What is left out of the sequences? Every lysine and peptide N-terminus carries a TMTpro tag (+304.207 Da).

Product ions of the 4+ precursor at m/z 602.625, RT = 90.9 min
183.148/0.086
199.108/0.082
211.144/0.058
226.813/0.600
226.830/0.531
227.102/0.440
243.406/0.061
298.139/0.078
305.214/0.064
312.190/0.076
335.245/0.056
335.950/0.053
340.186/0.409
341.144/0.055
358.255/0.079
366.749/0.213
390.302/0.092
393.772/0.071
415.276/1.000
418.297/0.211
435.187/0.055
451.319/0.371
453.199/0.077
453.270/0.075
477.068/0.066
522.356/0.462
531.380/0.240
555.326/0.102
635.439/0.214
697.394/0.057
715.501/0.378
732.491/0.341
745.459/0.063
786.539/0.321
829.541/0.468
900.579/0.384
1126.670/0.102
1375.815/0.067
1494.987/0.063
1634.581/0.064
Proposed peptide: ILALANPEPEILPPLAK
Certainty: confident, 99%
Modifications: only the fixed ones
Molecular formula: C101[13C]14H193N21[15N]4O29
Calculated monoisotopic mass: 2406.4747 Da
Intensity explained: 74%
Neutral mass: 2406.471 Da
Matched peaks: 183.148 [LP-CO internal]; 199.108 [PE-CO internal]; 211.144 [LP internal]; 227.102 [PE internal]; 305.214 [intact tag]; 340.186 [PEI internal]; 341.144 [NPE internal]; 366.749 [y4^2]; 390.302 [a1]; 415.276 [y5^2]; 418.297 [b1]; 451.319 [y1]; 453.199 [PEPE internal]; 453.270 [PEIL internal]; 522.356 [y2]; 531.380 [b2]; 635.439 [y3]; 715.501 [b4]; 732.491 [y4]; 786.539 [b5]; 829.541 [y5]; 900.579 [b6]; 1126.670 [b8]

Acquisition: Proteins were subjected to digestion with trypsin. Spectra from Orbitrap Fusion Lumos.